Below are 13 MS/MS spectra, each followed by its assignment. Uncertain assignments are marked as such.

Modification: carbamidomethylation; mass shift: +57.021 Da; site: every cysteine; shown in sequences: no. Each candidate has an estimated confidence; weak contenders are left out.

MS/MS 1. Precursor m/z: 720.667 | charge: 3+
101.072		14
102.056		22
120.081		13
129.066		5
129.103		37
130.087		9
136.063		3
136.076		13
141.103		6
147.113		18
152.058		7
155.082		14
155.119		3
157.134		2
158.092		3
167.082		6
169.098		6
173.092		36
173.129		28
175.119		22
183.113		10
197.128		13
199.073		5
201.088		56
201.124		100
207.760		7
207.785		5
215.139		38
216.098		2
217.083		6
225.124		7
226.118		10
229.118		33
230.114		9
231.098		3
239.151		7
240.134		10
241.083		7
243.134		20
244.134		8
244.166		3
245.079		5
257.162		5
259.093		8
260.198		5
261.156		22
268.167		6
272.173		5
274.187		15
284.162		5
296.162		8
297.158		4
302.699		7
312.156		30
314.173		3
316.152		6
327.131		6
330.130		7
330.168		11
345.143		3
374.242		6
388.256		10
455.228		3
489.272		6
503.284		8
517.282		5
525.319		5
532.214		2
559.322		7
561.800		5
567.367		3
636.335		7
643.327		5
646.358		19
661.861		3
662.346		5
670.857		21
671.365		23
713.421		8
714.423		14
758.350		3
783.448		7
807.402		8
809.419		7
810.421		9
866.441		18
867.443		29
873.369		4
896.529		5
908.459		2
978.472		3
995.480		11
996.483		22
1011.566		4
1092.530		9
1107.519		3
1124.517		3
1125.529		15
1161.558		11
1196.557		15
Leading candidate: DLTVDTQKS[Phospho]PSTGNFDINK
Probability correct: 95%
Modified residues: phosphorylation on S9 | Elemental formula: C88H143N24O37P | Organism: Neurospora crassa | Measured neutral mass: 2158.979 Da
Assigned peaks:
immonium Q: 101.07
immonium F: 120.08
y1-H2O: 129.10
y1-NH3: 130.09
y1: 147.11
a2: 201.12
b2: 229.12
y2-NH3: 244.13
y2: 261.16
b3-H2O: 312.16
TVD internal: 316.15
DTQ-H2O internal: 327.13
b3: 330.17
DTQ internal: 345.14
y3: 374.24
y4: 489.27
y5: 636.34
y13^2+: 758.35
y7: 807.40
y8: 908.46
y9-NH3: 978.47
y9: 995.48
y10: 1092.53
y11-H3PO4: 1161.56

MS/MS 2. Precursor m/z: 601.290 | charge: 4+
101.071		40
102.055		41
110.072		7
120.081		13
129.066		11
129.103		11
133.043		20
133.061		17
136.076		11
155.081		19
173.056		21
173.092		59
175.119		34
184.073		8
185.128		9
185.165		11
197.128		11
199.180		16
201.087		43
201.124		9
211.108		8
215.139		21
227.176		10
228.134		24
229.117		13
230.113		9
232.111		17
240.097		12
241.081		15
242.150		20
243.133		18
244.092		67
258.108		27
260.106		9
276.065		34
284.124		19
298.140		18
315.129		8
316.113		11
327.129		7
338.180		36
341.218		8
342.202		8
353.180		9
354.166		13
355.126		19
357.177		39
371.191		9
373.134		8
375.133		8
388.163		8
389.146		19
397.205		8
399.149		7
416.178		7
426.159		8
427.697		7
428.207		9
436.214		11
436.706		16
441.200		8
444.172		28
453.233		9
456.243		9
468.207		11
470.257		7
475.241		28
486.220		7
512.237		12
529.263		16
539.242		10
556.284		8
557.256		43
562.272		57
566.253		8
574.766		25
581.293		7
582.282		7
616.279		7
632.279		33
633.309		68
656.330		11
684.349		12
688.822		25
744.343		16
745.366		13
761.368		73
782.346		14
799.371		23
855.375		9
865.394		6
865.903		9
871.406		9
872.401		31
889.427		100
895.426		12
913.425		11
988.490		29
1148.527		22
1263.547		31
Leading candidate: AEDGALVQELLDCVQQASHYR
Probability correct: 99%
Modified residues: only the fixed ones | Elemental formula: C101H160N30O36S | Organism: Neurospora crassa | Measured neutral mass: 2401.131 Da
Assigned peaks:
immonium Q: 101.07
immonium E: 102.06
immonium H: 110.07
GA internal: 129.07
immonium C(cam): 133.04
immonium Y: 136.08
DG internal: 173.06
a2: 173.09
y1: 175.12
AL internal: 185.13
LL-CO internal: 199.18
b2: 201.09
LD-CO internal: 201.12
EL-CO internal: 215.14
LL internal: 227.18
VQ internal: 228.13
LD internal: 229.12
QE-CO internal: 230.11
CV-CO internal: 232.11
QE-H2O internal: 240.10
GAL internal: 242.15
EL internal: 243.13
DGA internal: 244.09
QE internal: 258.11
CV internal: 260.11
DC internal: 276.07
b3: 316.11
y2: 338.18
LVQ internal: 341.22
LLD internal: 342.20
QEL-H2O internal: 353.18
b4-H2O: 355.13
VQE internal: 357.18
QEL internal: 371.19
b4: 373.13
DCV internal: 375.13
CVQ internal: 388.16
LDC internal: 389.15
a5: 416.18
b5-H2O: 426.16
y7-H2O^2+: 436.21
y7-NH3^2+: 436.71
b5: 444.17
LVQE internal: 470.26
y3: 475.24
a6: 529.26
b6-H2O: 539.24
b6: 557.26
y4: 562.27
y9-NH3^2+: 566.25
y9^2+: 574.77
y5-NH3: 616.28
y10^2+: 632.28
y5: 633.31
b7: 656.33
y11^2+: 688.82
y6-NH3: 744.34
y12^2+: 745.37
y6: 761.37
y14-NH3^2+: 865.39
y14-NH3^2+ 13C: 865.90
y7-NH3: 872.40
y7: 889.43
b9: 913.43
y8: 988.49
y9: 1148.53
y10: 1263.55

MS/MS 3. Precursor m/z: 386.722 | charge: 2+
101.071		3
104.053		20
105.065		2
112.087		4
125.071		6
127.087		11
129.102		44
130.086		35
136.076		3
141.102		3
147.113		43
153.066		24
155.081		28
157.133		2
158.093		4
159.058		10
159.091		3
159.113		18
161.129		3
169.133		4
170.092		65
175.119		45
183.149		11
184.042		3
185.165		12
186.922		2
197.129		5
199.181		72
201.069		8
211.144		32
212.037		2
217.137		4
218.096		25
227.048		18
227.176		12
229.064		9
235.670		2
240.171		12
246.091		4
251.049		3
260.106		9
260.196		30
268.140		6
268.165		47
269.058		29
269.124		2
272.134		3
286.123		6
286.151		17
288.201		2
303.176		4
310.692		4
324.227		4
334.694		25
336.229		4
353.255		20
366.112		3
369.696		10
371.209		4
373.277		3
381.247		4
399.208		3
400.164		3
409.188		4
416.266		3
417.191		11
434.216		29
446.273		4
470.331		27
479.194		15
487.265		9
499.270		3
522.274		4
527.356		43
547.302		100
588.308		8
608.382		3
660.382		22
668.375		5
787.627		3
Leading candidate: NMGPLIK
Probability correct: 98%
Modified residues: none | Elemental formula: C34H61N9O9S | Organism: Neurospora crassa | Measured neutral mass: 771.429 Da
Assigned peaks:
immonium M: 104.05
y1-H2O: 129.10
y1-NH3: 130.09
y1: 147.11
a2: 218.10
b2-NH3: 229.06
y4^2+: 235.67
b2: 246.09
y2: 260.20
GPL internal: 268.17
MGP internal: 286.12
PLI internal: 324.23
y3: 373.28
GPLI internal: 381.25
MGPL internal: 399.21
b4: 400.16
y4: 470.33
y5: 527.36

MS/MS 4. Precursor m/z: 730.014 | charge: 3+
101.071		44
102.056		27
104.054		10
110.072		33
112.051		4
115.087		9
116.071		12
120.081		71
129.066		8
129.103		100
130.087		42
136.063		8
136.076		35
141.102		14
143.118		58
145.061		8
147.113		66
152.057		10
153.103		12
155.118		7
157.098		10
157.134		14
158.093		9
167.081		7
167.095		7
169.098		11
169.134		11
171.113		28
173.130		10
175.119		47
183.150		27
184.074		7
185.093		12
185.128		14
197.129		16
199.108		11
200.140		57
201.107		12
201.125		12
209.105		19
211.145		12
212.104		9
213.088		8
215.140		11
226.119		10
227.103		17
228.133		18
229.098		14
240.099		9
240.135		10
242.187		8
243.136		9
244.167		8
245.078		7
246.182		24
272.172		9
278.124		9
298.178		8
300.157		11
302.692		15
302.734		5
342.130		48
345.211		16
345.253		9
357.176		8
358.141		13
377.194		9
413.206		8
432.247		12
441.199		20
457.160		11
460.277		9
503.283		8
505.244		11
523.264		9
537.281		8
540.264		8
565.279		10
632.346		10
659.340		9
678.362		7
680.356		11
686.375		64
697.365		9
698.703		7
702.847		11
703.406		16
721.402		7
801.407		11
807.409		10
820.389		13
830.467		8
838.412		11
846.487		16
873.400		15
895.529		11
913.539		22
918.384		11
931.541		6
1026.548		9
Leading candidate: AHSVQLS[Phospho]DPMEPLSLASPTK
Probability correct: 80%
Other candidates: AHS[Phospho]VQLSDPMEPLSLASPTK 10%
These differ only in where the modification sits.
Organism: Neurospora crassa | Measured neutral mass: 2187.020 Da
Assigned peaks (top candidate):
immonium Q: 101.07
immonium E: 102.06
immonium M: 104.05
immonium H: 110.07
y2-NH3^2+: 116.07
y1-H2O: 129.10
y1-NH3: 130.09
y1: 147.11
b2: 209.11
y5-H2O^2+: 243.14
b3-H2O: 278.12
PLS internal: 298.18
y3: 345.21
ASPT internal: 357.18
b4-H2O: 377.19
y4: 432.25
y5: 503.28
b5-H2O: 505.24
b5: 523.26
y7-NH3: 686.38
parent-H3PO4^3+: 697.37
y7: 703.41
b8-H3PO4: 820.39
y9-H2O: 895.53
y9: 913.54
b8: 918.38

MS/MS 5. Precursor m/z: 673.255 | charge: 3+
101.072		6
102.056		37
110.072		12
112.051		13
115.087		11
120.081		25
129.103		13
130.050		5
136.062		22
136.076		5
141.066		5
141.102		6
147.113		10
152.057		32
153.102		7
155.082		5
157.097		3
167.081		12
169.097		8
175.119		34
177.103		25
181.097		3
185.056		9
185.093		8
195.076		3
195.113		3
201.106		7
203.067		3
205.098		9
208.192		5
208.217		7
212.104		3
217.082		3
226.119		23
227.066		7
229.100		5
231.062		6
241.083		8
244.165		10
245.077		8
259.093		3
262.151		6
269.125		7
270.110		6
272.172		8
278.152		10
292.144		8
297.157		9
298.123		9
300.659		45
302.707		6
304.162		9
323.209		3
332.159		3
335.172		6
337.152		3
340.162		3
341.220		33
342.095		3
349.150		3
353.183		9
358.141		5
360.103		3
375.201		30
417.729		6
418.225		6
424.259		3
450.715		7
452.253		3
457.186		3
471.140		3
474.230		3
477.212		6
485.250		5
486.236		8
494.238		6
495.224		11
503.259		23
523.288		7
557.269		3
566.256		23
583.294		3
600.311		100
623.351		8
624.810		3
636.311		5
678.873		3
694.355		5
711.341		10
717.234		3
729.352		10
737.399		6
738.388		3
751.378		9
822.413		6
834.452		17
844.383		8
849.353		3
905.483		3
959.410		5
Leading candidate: GFSNS[Phospho]PMEEDDEPQAER
Probability correct: 90%
Other candidates: GFS[Phospho]NSPMEEDDEPQAER 5%
These differ only in where the modification sits.
Modified residues: phosphorylation on S5 | Elemental formula: C78H117N22O37PS | Organism: Neurospora crassa | Measured neutral mass: 2016.743 Da
Assigned peaks (top candidate):
immonium Q: 101.07
immonium E: 102.06
immonium F: 120.08
y1: 175.12
a2: 177.10
b2: 205.10
y5-NH3^2+: 292.14
PQA internal: 297.16
y5^2+: 300.66
y2: 304.16
EDD-H2O internal: 342.10
FSN internal: 349.15
PME internal: 358.14
EDD internal: 360.10
y3: 375.20
y4-H2O: 485.25
y4-NH3: 486.24
y4: 503.26
y5: 600.31
y6-H2O: 711.34
y6: 729.35
y7: 844.38
y8: 959.41

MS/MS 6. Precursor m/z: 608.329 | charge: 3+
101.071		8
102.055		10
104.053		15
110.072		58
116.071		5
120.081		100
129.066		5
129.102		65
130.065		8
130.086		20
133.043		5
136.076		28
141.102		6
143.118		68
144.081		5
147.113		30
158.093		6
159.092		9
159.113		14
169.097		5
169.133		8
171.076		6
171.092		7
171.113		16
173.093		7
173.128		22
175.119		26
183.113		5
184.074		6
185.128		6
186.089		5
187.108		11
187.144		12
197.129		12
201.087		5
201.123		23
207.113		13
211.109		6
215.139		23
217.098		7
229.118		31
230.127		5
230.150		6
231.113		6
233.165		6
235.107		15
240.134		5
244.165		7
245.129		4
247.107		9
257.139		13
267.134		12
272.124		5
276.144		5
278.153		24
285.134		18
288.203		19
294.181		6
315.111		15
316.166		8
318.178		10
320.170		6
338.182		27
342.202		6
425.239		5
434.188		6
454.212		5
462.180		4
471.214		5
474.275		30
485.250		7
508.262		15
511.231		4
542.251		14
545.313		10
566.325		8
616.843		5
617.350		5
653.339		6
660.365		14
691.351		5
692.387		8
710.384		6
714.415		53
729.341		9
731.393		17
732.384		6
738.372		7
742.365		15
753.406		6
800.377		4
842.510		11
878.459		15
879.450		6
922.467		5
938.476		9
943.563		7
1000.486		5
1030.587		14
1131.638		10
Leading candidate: GIFSVSTTSTKPLSEIR
Probability correct: 90%
Modified residues: none | Elemental formula: C80H135N21O27 | Organism: Neurospora crassa | Measured neutral mass: 1821.965 Da
Assigned peaks:
immonium E: 102.06
immonium F: 120.08
a2: 143.12
y1-NH3: 158.09
b2: 171.11
y1: 175.12
y2: 288.20
b3: 318.18
y10^2+: 566.33
y11^2+: 616.84
y11^2+ 13C: 617.35
b13^2+: 660.37
y6: 714.42
y14^2+: 753.41
y7: 842.51
y8: 943.56
y9: 1030.59
y10: 1131.64

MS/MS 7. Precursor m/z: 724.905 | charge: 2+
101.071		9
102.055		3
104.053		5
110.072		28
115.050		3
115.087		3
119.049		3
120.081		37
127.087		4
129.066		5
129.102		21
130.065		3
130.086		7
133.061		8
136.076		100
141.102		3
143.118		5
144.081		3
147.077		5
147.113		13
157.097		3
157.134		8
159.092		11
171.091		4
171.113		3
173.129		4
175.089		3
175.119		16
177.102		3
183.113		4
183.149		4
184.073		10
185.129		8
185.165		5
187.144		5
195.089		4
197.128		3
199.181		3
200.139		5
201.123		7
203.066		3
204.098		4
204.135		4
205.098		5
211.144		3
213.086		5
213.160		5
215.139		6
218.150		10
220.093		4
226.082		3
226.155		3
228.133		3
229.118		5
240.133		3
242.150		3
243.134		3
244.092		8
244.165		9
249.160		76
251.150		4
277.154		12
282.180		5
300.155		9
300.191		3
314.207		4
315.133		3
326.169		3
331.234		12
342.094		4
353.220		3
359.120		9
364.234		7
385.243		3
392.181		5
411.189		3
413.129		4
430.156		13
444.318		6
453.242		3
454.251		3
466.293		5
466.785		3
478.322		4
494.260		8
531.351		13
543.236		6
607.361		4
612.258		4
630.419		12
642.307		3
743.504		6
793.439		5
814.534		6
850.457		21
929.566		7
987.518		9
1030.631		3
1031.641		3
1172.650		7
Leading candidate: YIDQDAIVSILAK
Probability correct: 99%
Modified residues: none | Elemental formula: C66H109N15O21 | Organism: Neurospora crassa | Measured neutral mass: 1447.795 Da
Assigned peaks:
immonium Q: 101.07
y1-H2O: 129.10
y1-NH3: 130.09
immonium Y: 136.08
y1: 147.11
y2-H2O: 200.14
y2-NH3: 201.12
y2: 218.15
a2: 249.16
b2: 277.15
IVS-H2O internal: 282.18
DAI internal: 300.16
IVS internal: 300.19
y3-NH3: 314.21
y3: 331.23
DQD internal: 359.12
SILA internal: 385.24
b3: 392.18
DQDA internal: 430.16
y4: 444.32
y5: 531.35
y6: 630.42
y7: 743.50
y8: 814.53
y9: 929.57
y11: 1172.65

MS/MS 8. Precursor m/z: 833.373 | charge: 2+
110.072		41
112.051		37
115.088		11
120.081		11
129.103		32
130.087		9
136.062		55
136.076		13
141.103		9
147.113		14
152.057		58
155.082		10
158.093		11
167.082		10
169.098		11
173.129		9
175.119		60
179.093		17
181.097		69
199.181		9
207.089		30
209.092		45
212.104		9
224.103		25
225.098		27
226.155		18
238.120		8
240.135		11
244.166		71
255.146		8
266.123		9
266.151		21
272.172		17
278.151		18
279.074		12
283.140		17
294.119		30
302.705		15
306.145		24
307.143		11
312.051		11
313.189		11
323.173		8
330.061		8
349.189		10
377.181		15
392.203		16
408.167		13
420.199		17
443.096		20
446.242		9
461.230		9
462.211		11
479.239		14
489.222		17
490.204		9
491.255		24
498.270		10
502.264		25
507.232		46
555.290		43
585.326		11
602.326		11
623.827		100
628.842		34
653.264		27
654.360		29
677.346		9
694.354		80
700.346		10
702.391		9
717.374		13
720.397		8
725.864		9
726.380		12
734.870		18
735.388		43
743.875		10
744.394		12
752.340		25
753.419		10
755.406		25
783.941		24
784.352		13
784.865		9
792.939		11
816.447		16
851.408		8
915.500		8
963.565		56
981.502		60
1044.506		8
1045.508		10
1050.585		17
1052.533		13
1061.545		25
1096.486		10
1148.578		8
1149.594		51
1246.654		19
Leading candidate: VNS[Phospho]HSPLVVGGQS[Phospho]PK
Probability correct: 95%
Other candidates: VNSHS[Phospho]PLVVGGQS[Phospho]PK 5%
These differ only in where the modification sits.
Modified residues: phosphorylation on S3 and phosphorylation on S13 | Elemental formula: C65H110N20O27P2 | Organism: Neurospora crassa | Measured neutral mass: 1664.731 Da
Assigned peaks (top candidate):
immonium H: 110.07
y1-H2O: 129.10
y1-NH3: 130.09
y1: 147.11
y2-H2O: 226.16
y2: 244.17
b3-H3PO4: 283.14
y3-H3PO4: 313.19
b4-H3PO4: 420.20
y5-H3PO4: 498.27
b5-H3PO4: 507.23
y6-H3PO4: 555.29
y6: 653.26
y7-H3PO4: 654.36
b7-H3PO4: 717.37
y7: 752.34
y8-H3PO4: 753.42
b8-H3PO4: 816.45
y8: 851.41
b9-H3PO4: 915.50
y10-H3PO4: 963.57
y10-NH3: 1044.51
y10-NH3 13C: 1045.51
y11-H3PO4: 1050.59
y10: 1061.55
y11: 1148.58

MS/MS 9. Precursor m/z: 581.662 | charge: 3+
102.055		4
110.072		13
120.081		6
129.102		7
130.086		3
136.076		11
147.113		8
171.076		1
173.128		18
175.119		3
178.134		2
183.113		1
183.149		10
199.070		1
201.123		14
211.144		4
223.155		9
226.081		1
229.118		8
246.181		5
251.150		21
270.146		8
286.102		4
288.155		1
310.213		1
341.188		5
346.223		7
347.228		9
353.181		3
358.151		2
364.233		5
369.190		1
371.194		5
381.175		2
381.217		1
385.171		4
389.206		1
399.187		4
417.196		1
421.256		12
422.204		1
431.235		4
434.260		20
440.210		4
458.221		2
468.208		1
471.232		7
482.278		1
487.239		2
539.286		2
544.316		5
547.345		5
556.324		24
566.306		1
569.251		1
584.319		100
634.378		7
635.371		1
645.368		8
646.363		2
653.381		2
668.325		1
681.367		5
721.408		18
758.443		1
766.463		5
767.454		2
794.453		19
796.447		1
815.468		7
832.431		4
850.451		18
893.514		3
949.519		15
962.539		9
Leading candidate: HLLGYPIVESSISTVK
Probability correct: 99%
Modified residues: none | Elemental formula: C80H131N19O24 | Organism: Neurospora crassa | Measured neutral mass: 1741.964 Da
Assigned peaks:
immonium E: 102.06
immonium H: 110.07
y1-H2O: 129.10
y1-NH3: 130.09
immonium Y: 136.08
y1: 147.11
SI-CO internal: 173.13
SI-H2O internal: 183.11
PI-CO internal: 183.15
SI internal: 201.12
PI internal: 211.14
a2: 223.16
VE internal: 229.12
y2: 246.18
b2: 251.15
SSI-H2O internal: 270.15
SSI internal: 288.16
PIV internal: 310.21
b6^2+: 341.19
b3-H2O: 346.22
y3: 347.23
b3: 364.23
ESSI internal: 417.20
b4: 421.26
y4: 434.26
y5: 547.35
a5: 556.32
b5-H2O: 566.31
b5: 584.32
y6: 634.38
a6: 653.38
b6: 681.37
y7: 721.41
a7: 766.46
b7: 794.45
y8: 850.45
y9: 949.52

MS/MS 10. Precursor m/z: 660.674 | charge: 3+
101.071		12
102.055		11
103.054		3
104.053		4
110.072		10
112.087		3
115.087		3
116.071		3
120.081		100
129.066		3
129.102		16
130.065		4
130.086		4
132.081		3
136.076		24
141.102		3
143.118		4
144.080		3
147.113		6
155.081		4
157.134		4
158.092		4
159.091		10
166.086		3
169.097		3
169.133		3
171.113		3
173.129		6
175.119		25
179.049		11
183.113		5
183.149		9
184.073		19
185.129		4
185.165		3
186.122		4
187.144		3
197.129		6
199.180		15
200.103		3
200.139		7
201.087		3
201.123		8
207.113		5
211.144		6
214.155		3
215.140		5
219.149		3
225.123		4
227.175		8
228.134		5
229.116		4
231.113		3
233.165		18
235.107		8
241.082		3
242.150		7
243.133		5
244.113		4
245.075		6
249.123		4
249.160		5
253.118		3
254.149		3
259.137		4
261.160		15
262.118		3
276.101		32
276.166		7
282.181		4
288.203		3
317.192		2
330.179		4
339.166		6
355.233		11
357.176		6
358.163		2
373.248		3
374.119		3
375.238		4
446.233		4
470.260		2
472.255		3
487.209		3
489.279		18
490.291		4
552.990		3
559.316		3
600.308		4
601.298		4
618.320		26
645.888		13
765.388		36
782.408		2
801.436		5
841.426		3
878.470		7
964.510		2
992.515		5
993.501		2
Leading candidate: LLQLDEEFNLFENVTR
Probability correct: 99%
Modified residues: none | Elemental formula: C89H138N22O29 | Organism: Neurospora crassa | Measured neutral mass: 1979.000 Da
Assigned peaks:
immonium Q: 101.07
immonium E: 102.06
immonium R-NH3: 112.09
immonium F: 120.08
y1-NH3: 158.09
y1: 175.12
a2: 199.18
b2: 227.18
y2-NH3: 259.14
y2: 276.17
b3: 355.23
QLD internal: 357.18
LDE internal: 358.16
DEE internal: 374.12
y3: 375.24
LQLD internal: 470.26
y4-NH3: 472.26
y4: 489.28
y5-H2O: 600.31
y5-NH3: 601.30
y5: 618.32
y6: 765.39
b7: 841.43
y7: 878.47
y8: 992.52

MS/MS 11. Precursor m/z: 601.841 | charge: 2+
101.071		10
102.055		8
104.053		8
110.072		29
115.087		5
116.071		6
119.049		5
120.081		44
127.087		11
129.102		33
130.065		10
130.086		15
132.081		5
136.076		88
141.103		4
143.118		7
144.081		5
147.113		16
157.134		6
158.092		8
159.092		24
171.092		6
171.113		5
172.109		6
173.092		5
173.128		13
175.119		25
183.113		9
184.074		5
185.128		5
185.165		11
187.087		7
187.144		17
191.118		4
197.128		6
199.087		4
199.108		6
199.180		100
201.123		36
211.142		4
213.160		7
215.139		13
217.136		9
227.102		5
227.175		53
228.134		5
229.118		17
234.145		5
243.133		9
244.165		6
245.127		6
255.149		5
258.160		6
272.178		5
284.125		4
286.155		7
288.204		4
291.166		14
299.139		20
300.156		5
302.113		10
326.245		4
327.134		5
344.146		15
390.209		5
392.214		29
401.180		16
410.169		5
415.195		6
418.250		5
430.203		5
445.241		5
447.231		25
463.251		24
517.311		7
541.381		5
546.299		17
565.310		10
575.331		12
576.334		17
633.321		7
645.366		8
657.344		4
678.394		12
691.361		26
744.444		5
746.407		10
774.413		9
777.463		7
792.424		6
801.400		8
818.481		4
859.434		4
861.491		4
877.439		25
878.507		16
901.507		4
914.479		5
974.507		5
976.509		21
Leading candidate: IIVWDIATGSK
Probability correct: 99%
Modified residues: none | Elemental formula: C56H91N13O16 | Organism: Neurospora crassa | Measured neutral mass: 1201.667 Da
Assigned peaks:
y1-H2O: 129.10
y1-NH3: 130.09
y1: 147.11
immonium W: 159.09
a2: 199.18
b2: 227.18
y2: 234.15
y3: 291.17
DIA internal: 300.16
b3: 326.25
y4: 392.21
VWD internal: 401.18
WDI internal: 415.20
y5-H2O: 445.24
y5: 463.25
y6: 576.33
y7: 691.36
y8-H2O: 859.43
y8: 877.44
y9: 976.51

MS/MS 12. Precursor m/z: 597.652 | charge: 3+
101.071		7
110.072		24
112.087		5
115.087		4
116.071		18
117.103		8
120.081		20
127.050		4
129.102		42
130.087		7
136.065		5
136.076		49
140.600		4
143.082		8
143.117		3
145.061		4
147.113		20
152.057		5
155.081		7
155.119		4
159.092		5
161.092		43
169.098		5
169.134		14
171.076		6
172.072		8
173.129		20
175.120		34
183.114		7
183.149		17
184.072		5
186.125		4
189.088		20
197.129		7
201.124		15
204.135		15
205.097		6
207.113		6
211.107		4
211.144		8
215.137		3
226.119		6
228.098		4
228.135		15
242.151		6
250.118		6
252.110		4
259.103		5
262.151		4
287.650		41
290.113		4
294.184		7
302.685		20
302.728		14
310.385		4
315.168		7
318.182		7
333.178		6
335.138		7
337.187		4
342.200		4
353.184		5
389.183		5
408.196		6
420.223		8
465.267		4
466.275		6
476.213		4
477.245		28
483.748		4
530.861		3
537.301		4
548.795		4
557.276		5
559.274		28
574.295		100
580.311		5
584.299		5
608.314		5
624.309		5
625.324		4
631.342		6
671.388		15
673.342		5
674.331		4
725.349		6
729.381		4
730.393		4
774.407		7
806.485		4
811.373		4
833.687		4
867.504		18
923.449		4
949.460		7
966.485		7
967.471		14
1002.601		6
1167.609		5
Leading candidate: KLEVLS[Phospho]PGLTVPGASSR
Probability correct: 99%
Modified residues: phosphorylation on S6 | Elemental formula: C75H132N21O27P | Organism: Neurospora crassa | Measured neutral mass: 1789.934 Da
Assigned peaks:
immonium R-NH3: 112.09
y1: 175.12
PGA internal: 226.12
y2: 262.15
y6^2+: 287.65
y7^2+: 337.19
y4: 420.22
y5: 477.25
y6-NH3: 557.28
y6: 574.30
y8: 774.41
b8-H3PO4: 806.49

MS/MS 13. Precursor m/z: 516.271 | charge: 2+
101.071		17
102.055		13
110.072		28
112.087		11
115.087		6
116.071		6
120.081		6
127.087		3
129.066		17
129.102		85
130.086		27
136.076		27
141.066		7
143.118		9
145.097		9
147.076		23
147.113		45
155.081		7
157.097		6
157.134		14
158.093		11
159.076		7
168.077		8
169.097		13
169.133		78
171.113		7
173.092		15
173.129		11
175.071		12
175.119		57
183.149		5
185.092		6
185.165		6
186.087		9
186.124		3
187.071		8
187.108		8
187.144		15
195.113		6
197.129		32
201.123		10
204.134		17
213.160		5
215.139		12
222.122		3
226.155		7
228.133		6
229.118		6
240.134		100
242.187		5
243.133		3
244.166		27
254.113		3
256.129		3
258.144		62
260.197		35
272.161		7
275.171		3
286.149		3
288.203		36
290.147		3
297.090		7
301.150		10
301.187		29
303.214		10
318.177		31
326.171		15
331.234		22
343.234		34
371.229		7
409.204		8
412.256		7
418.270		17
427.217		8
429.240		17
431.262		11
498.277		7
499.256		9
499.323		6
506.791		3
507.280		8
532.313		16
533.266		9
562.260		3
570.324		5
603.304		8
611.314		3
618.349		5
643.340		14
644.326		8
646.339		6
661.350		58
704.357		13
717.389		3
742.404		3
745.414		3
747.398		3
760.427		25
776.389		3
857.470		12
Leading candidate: SSPVETINGK
Probability correct: 99%
Modified residues: none | Elemental formula: C43H74N12O17 | Organism: Neurospora crassa | Measured neutral mass: 1030.527 Da
Assigned peaks:
immonium E: 102.06
y1-H2O: 129.10
y1-NH3: 130.09
a2: 147.08
y1: 147.11
b2: 175.07
y2-H2O: 186.12
y2-NH3: 187.11
y2: 204.13
b3-H2O: 254.11
y5-NH3^2+: 258.14
y3-NH3: 301.15
y3: 318.18
PVE internal: 326.17
PVET internal: 427.22
y8^2+: 429.24
y4: 431.26
y5: 532.31
y6-H2O: 643.34
y6-NH3: 644.33
y6: 661.35
y7-H2O: 742.40
y7: 760.43
y8: 857.47

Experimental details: Material from Neurospora crassa was analysed. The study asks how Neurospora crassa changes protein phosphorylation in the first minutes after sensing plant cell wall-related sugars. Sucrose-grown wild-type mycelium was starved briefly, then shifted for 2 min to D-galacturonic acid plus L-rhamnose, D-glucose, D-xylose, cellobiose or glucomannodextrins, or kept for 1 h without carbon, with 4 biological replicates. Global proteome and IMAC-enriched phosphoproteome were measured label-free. Digestion protease: trypsin. Acquisition was done on Q Exactive.